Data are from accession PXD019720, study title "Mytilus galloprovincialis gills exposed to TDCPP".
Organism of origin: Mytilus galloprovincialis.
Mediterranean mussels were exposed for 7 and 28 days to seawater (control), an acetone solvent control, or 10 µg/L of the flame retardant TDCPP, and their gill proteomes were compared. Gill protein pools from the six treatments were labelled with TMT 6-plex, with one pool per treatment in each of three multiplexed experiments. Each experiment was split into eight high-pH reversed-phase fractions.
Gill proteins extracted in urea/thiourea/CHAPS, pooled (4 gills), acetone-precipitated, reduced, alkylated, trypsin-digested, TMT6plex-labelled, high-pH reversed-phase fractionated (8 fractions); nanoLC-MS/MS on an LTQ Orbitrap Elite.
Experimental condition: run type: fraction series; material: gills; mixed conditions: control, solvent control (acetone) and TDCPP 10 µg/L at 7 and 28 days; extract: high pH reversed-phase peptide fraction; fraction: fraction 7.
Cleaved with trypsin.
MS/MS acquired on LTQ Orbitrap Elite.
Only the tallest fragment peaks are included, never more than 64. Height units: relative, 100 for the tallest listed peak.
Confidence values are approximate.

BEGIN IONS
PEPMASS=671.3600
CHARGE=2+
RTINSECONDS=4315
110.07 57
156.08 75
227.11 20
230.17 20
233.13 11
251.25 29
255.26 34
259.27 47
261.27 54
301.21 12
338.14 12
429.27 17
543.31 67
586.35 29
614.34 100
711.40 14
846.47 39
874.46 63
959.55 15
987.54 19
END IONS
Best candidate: [TMT6plex]-AQNAPYLQAH
P(correct): 99%
Mods: a TMT 6/10/11-plex tag on the N-terminus; Formula: C57[13C]4H93N16[15N]O17; Calculated monoisotopic mass: 1340.7040 Da; Explained intensity: 76%; Backbone bonds with an ion: 9 of 9; Protein match: Collagen, type II, alpha (MGAL_10B034337, A0A8B6FD83); Protein positions: 163-172; Termini: one end was not made by the enzyme; Stretches of unproven order: none
Peak labels:
110.07 imm. H
156.08 y1
227.11 y2
230.17 cleaved tag
301.21 b1
338.14 y3-NH3
429.27 b2
543.31 b3
586.35 a4
614.34 b4
711.40 b5
846.47 a6
874.46 b6
959.55 a7
987.54 b7